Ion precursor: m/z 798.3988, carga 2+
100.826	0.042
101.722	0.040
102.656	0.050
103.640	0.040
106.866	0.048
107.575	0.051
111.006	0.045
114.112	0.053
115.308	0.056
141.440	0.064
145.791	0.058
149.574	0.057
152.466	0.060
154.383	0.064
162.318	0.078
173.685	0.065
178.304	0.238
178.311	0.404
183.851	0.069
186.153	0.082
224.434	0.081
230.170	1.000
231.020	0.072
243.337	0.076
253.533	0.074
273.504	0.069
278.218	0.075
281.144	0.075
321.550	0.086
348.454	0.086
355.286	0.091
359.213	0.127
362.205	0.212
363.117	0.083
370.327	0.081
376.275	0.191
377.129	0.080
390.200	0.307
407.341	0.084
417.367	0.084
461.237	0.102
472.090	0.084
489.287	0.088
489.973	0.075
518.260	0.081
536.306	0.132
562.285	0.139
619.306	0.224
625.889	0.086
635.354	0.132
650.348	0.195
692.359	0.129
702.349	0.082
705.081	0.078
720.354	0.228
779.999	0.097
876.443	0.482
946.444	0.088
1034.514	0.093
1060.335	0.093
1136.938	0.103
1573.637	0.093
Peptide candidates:
1. [TMT6plex]-C[Carbamidomethyl]ATGTPENC[Carbamidomethyl]K[TMT6plex]: 99%
PTMs: a TMT 6/10/11-plex tag on the N-terminus, carbamidomethylation on C1, carbamidomethylation on C9 and a TMT 6/10/11-plex tag on K10; Elemental formula: C59[13C]8H112N16[15N]2O22S2; Monoisotopic mass: 1594.7849 Da; Share of listed intensity explained: 47%; Backbone bonds with an ion: 8 of 9; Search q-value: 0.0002; Species: Mus musculus; Measured neutral mass: 1594.783 Da; Order not fixed by the main ion series: P6-E7
Identified fragments: whole tag 230.170; y5 876.443; b1 390.200; b5 720.354; b4 619.306; a1 362.205; y3 650.348; y1 376.275; b3 562.285; y2 536.306; a5 692.359; b2 461.237; y7 1034.514; b7 946.444; b5-H2O 702.349

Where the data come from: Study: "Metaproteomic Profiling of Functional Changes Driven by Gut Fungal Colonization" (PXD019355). In terms of species, the sample is from Mus musculus. Digestion: trypsin. Spectra from Orbitrap Fusion Lumos, fragmentation method HCD.